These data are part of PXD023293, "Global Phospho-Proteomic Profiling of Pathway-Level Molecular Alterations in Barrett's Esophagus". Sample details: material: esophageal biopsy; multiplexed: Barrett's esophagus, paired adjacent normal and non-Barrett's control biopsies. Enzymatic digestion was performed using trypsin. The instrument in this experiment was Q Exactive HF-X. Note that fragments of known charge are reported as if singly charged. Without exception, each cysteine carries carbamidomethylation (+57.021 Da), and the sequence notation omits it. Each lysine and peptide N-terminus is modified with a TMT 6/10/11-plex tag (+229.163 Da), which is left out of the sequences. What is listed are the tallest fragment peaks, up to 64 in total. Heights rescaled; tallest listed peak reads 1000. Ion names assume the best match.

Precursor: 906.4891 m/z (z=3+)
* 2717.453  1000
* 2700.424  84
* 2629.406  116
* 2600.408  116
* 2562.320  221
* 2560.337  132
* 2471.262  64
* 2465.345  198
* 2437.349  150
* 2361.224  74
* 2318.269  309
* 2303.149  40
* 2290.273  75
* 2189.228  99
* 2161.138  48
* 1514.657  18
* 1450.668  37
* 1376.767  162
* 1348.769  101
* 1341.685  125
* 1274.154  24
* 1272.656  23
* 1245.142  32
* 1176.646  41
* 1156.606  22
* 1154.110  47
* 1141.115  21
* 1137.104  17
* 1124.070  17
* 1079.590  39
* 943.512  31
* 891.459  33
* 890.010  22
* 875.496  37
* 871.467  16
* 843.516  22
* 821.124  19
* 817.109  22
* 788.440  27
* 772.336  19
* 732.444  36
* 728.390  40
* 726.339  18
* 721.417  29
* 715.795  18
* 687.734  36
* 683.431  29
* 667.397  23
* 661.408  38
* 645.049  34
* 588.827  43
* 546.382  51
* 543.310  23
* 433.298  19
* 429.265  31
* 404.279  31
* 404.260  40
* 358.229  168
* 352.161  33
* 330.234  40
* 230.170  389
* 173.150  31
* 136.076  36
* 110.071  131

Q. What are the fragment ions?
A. 136.08 imm(Y) | 230.17 cleaved tag | 330.23 a1 | 358.23 b1 | 429.27 b2 | 543.31 b3 | 728.39 b6 | 891.46 b7 | 1341.69 y9 | 1348.77 a9 | 1376.77 b9 | 2189.23 b14 | 2290.27 a15 | 2318.27 b15 | 2437.35 a16 | 2465.35 b16 | 2717.45 precursor

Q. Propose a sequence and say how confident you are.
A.
- QANGGAYQKPTKQEEFYA: almost certain, 99%

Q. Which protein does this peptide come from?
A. Syndecan-1 (SDC1, P18827), residues 293 to 310.

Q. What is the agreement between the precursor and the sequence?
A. The mass error is +0.9 ppm, as the calculated m/z is 906.4882.